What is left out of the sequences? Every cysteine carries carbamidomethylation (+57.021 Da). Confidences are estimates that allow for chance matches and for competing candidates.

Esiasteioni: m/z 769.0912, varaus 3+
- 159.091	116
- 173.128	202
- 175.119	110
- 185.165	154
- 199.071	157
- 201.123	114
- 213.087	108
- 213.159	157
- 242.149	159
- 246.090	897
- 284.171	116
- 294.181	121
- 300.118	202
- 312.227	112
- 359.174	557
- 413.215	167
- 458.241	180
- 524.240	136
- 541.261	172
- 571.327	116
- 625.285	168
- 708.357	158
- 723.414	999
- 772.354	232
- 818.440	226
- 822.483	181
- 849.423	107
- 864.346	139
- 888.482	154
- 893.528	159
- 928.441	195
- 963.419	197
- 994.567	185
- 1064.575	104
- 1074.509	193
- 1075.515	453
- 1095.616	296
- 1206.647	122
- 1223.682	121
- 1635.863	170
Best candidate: MNLVVIPDSLQTTAVPQTLHK
Assignment confidence: 98%
Modifications: none
Molecular formula: C102H173N27O31S
Explained intensity: 66%
Bond coverage: 11 of 20
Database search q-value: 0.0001
Protein match: Immunoglobulin superfamily member 3 (Igsf3, Q6ZQA6)
Protein positions: 137-157
Species: Mus musculus
Peak labels:
- 159.091	116 "?"
- 173.128	202 "internal SL-CO"
- 175.119	110 "?"
- 185.165	154 "internal LV-CO"
- 199.071	157 "?"
- 201.123	114 "internal SL"
- 213.087	108 "internal PD"
- 213.159	157 "internal LV"
- 242.149	159 "internal LQ"
- 246.090	897 "b2"
- 284.171	116 "y2"
- 294.181	121 "?"
- 300.118	202 "internal PDS"
- 312.227	112 "internal LVV"
- 359.174	557 "b3"
- 413.215	167 "?"
- 458.241	180 "b4"
- 524.240	136 "?"
- 541.261	172 "internal PDSLQ"
- 571.327	116 "?"
- 625.285	168 "?"
- 708.357	158 "?"
- 723.414	999 "y6"
- 772.354	232 "?"
- 818.440	226 "y15(2+)"
- 822.483	181 "y7"
- 849.423	107 "?"
- 864.346	139 "?"
- 888.482	154 "?"
- 893.528	159 "y8"
- 928.441	195 "?"
- 963.419	197 "?"
- 994.567	185 "y9"
- 1064.575	104 "b10-H2O"
- 1074.509	193 "?"
- 1075.515	453 "?"
- 1095.616	296 "y10"
- 1206.647	122 "y11-NH3"
- 1223.682	121 "y11"
- 1635.863	170 "y15"
Likely also present: WGEAGAEYVVESTGVFTTM[+15.9949]EK, charge 3, m/z 769.69; its peaks: 524.240 y4, 625.285 y5, 772.354 y6, 864.346 b8, 928.441 y8, 963.419 b9

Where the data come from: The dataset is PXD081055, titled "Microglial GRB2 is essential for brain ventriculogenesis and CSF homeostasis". The sample analysed here came from Mus musculus. The study asks how loss of the adaptor protein GRB2 in microglia affects brain development and cerebrospinal fluid homeostasis. Whole brains from control (Grb2 fl/fl) mice and hydrocephalic mice with microglia-specific Grb2 deletion (Cx3cr1-Cre Grb2 fl/fl) were compared by label-free proteomics. Conditions of this sample: material: whole brain; genotype: wild type (Grb2 fl/fl control). Protein cleavage by trypsin. Measured on Q Exactive Plus (HCD).